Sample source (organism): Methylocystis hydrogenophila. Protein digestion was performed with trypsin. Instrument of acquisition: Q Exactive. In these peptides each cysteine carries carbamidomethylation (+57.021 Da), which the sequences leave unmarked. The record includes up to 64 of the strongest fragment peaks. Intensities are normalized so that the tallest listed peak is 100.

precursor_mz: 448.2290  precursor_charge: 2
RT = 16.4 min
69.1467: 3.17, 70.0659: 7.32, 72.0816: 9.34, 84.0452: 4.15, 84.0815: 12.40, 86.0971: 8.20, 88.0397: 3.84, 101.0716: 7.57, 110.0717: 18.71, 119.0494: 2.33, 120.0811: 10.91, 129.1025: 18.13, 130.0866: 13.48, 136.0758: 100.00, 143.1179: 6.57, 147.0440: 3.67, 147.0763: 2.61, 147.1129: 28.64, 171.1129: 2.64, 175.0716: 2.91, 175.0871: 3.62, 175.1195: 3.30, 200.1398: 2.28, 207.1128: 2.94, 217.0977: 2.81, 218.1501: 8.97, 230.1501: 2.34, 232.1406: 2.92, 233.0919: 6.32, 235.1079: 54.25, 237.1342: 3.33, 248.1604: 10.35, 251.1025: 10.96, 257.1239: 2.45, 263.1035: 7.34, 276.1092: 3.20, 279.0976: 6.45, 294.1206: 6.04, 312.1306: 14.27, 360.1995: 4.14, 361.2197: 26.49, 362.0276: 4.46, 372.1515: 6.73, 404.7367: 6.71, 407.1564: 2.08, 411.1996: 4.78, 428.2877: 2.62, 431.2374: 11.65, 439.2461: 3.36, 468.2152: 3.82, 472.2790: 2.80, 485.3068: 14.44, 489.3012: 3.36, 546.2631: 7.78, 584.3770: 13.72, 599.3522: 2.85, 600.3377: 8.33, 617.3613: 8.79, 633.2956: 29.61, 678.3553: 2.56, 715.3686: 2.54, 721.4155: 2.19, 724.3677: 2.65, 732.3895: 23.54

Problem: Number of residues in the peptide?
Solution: 7 residues in total.

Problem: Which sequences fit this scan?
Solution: {"YDQQITK": "99%"}

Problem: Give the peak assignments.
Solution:
| m/z | ion |
|---|---|
| 84.0452 | Imm-Q-17 |
| 84.0815 | Imm-K-17 |
| 86.0971 | Imm-L/I |
| 88.0397 | Imm-D |
| 101.0716 | Imm-Q |
| 129.1025 | y1-18 |
| 130.0866 | y1-17 |
| 136.0758 | Imm-Y |
| 147.1129 | y1 |
| 230.1501 | y2-18 |
| 248.1604 | y2 |
| 251.1025 | a2 |
| 279.0976 | b2 |
| 372.1515 | internal DQQ |
| 407.1564 | b3 |
| 472.2790 | y4-17 |
| 489.3012 | y4 |
| 599.3522 | y5-18 |
| 600.3377 | y5-17 |
| 617.3613 | y5 |
| 715.3686 | y6-17 |
| 732.3895 | y6 |

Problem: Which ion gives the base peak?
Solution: Identity of m/z 136.0758: Imm-Y - the immonium ion of tyrosine.

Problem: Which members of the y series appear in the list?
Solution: y1, y2, y4, y5 and y6.

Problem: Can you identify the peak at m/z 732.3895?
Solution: The peak at m/z 732.3895 is the ion y6, which here means the last 6 residues (DQQITK), charge 1+.